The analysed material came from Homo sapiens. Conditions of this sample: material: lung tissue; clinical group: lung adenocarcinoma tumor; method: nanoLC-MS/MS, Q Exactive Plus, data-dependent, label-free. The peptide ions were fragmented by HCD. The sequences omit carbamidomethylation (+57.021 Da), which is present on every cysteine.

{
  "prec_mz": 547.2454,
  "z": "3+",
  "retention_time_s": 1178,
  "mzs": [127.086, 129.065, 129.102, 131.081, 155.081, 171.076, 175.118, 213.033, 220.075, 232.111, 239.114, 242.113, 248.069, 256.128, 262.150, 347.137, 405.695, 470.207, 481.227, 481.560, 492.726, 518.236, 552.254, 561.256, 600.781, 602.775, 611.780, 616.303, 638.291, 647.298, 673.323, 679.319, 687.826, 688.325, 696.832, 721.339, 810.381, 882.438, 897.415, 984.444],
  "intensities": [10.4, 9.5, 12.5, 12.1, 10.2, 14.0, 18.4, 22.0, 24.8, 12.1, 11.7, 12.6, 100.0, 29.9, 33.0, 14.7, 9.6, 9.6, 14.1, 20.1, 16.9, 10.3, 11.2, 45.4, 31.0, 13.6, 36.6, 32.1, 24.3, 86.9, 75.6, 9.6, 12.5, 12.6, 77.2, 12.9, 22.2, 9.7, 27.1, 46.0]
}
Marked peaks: 175.118 -> y1 | 262.150 -> y2 | 616.303 -> y5 | 673.323 -> y6 | 810.381 -> y7 | 405.695 -> y7++ | 897.415 -> y8 | 984.444 -> y9 | 492.726 -> y9++ | 561.256 -> y10++ | 611.780 -> y11++ | 647.298 -> y12++ | 696.832 -> y13++ | 518.236 -> y14+++ | 248.069 -> b2 | 347.137 -> b3 | 552.254 -> y10-H2O++ | 602.775 -> y11-H2O++ | 638.291 -> y12-H2O++ | 687.826 -> y13-H2O++ | 688.325 -> y13-NH3++ | 220.075 -> a2 | 127.086 -> int GP-CO | 155.081 -> int GP | 239.114 -> int TH
Interpretation: SCVATHSSHGPQESR
Est. probability: 99%
PTMs: only the fixed ones | Molecular formula: C64H102N24O25S | Monoisotopic mass: 1638.7169 Da | Taxon: Homo sapiens | Measured neutral mass: 1638.714 Da